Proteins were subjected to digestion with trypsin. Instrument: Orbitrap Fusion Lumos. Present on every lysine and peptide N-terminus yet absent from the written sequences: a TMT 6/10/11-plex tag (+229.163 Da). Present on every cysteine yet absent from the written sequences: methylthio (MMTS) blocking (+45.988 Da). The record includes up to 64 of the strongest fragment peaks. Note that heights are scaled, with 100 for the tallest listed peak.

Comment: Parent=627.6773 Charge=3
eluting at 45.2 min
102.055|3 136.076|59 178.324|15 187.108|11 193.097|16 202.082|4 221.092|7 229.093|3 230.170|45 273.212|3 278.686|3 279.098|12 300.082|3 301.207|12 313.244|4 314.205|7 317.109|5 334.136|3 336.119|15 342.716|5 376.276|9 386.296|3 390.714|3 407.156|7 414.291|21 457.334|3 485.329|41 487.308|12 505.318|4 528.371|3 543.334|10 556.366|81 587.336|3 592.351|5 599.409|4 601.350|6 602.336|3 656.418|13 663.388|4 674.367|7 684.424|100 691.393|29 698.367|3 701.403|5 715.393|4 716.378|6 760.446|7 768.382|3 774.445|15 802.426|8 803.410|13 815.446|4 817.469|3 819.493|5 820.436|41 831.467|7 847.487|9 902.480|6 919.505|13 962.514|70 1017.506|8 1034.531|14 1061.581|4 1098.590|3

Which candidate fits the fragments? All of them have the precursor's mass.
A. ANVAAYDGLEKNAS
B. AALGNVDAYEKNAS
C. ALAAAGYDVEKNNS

The answer is C. b and y ions with a match: 1 for A, 2 for B and 15 for C.

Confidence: high, 99%
What each peak is: 334.136 = y3; 691.393 = y4; 820.436 = y5; 919.505 = y6; 1034.531 = y7; 301.207 = b1; 414.291 = b2; 485.329 = b3; 556.366 = b4; 684.424 = b6; 847.487 = b7; 962.514 = b8; 1061.581 = b9; 774.445 = b11++; 831.467 = b12++; 202.082 = y2-H2O; 317.109 = y3-NH3; 674.367 = y4-NH3; 802.426 = y5-H2O; 803.410 = y5-NH3; 902.480 = y6-NH3; 1017.506 = y7-NH3; 273.212 = a1; 386.296 = a2; 457.334 = a3; 528.371 = a4; 819.493 = a7; 193.097 = int GY-CO; 221.092 = int GY; 229.093 = int NN; 279.098 = int YD; 336.119 = int GYD; 407.156 = int AGYD; 487.308 = int EK; 601.350 = int EKN; 701.403 = int DVEK; 715.393 = int EKNN; 102.055 = imm. E; 136.076 = imm. Y; 230.170 = whole tag